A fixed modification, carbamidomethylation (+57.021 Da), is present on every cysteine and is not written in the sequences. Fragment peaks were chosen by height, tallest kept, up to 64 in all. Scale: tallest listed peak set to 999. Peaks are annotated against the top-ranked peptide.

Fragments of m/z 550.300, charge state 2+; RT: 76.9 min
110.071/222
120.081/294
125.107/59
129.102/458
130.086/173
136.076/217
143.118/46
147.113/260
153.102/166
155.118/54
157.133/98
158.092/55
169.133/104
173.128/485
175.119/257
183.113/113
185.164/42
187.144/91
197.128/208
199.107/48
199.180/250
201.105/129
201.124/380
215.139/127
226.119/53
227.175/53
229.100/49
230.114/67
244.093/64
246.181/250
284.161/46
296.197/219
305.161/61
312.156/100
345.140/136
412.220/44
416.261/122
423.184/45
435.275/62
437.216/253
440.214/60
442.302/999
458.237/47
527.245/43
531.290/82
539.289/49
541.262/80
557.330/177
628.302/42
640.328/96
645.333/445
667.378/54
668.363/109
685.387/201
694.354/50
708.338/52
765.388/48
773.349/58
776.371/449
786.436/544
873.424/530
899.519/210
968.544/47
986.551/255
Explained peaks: 158.09 y1-NH3, 175.12 y1, 199.18 a2, 227.18 b2, 416.26 y3, 437.22 y7++, 531.29 y4, 628.30 y5-NH3, 645.33 y5, 776.37 y6, 873.42 y7
Best hit: LLPMNDQIR
Est. probability: 99%
Modifications: none
Calculated monoisotopic mass: 1098.5856 Da
Matched intensity: 24%
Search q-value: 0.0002
Protein: Uracil phosphoribosyltransferase homolog (Uprt, B1AVZ0)
Neutral mass: 1098.585 Da
Probable second peptide in the scan: LSLTQDPVVK, charge 2, m/z 550.32; its peaks: 147.11 y1, 201.12 b2, 246.18 y2, 442.30 y4, 557.33 y5, 685.39 y6, 786.44 y7, 899.52 y8, 986.55 y9

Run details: The sample analysed here came from Mus musculus. The digesting enzyme was trypsin. Mass spectrometer Orbitrap Exploris 480, fragmentation HCD.